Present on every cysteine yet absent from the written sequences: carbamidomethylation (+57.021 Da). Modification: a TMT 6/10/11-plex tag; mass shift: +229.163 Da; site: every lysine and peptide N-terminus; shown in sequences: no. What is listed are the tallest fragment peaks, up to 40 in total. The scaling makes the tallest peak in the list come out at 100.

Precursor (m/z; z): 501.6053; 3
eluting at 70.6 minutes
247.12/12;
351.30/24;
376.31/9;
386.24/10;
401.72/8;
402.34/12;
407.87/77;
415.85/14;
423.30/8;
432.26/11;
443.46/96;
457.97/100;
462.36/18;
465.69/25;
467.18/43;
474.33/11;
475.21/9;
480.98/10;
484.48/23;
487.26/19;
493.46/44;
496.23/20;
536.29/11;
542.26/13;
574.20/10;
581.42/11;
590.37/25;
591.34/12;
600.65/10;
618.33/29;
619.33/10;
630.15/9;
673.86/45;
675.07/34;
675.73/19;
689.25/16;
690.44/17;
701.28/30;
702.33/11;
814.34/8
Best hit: SLEAAIADAEQR - 0.90
Mods: only the fixed ones
Mass error: +0.1 ppm
Backbone bonds with an ion: 5 of 11
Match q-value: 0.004
From protein: Keratin, type II cytoskeletal 8 (KRT8, P05787)
Protein positions: 330-341
Organism: Homo sapiens
Neutral mass: 1501.794 Da
Matched peaks: 432.26 (y3); 618.33 (y5); 689.25 (y6); 401.72 (y7 2+); 630.15 (b4); 701.28 (b5); 814.34 (b6); 407.87 (b6 2+); 443.46 (b7 2+); 536.29 (b9 2+); 619.33 (y5 13C); 702.33 (b5 13C)

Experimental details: The sample derives from Homo sapiens. Experimental condition: run type: fraction series; material: hiPSC-derived pancreatic endocrine cells and adult pancreatic islets (mixed in TMT pool); extract: basic pH reversed-phase peptide fraction. The peptides result from digestion with trypsin. The instrument was Orbitrap Fusion, and the fragmentation method was CID. Fragments were measured at unit resolution, so match them within 0.5 m/z.